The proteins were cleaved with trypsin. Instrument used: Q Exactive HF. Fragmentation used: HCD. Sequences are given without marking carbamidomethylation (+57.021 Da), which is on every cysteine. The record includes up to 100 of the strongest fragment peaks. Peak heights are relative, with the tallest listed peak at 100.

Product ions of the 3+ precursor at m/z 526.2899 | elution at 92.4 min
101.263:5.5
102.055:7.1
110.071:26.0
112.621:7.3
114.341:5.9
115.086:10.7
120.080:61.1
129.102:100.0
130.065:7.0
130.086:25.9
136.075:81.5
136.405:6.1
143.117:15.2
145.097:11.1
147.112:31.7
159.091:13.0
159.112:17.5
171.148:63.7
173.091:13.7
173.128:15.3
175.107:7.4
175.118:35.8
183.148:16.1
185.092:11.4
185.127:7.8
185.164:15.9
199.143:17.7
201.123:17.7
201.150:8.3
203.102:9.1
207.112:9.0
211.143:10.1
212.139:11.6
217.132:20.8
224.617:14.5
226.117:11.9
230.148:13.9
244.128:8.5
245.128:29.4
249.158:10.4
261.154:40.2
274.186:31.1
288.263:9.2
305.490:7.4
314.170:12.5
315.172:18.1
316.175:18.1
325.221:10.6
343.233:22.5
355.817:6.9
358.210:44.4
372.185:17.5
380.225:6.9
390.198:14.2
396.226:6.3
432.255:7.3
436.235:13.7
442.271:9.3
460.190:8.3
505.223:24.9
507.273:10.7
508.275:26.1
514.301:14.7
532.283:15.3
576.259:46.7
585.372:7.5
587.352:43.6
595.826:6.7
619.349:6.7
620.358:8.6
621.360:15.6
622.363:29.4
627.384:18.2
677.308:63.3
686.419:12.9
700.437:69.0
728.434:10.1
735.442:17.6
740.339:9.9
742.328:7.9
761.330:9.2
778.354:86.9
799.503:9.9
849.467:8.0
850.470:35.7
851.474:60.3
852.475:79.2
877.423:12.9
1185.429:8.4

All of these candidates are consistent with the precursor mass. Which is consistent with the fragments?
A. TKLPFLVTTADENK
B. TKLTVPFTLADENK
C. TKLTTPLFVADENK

Candidate A: TKLPFLVTTADENK.

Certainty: almost certain, 99%
Annotated peaks:
* 102.055 = imm(E)
* 120.080 = imm(F)
* 129.102 = y1-H2O
* 130.086 = y1-NH3
* 147.112 = y1
* 212.139 = b2-H2O
* 230.148 = b2
* 244.128 = y2-NH3
* 261.154 = y2
* 325.221 = b3-H2O
* 343.233 = b3
* 358.210 = int. LPF
* 372.185 = y3-H2O
* 390.198 = y3
* 505.223 = y4
* 576.259 = y5
* 587.352 = b5
* 677.308 = y6
* 700.437 = b6
* 761.330 = y7-NH3
* 778.354 = y7
* 799.503 = b7
* 877.423 = y8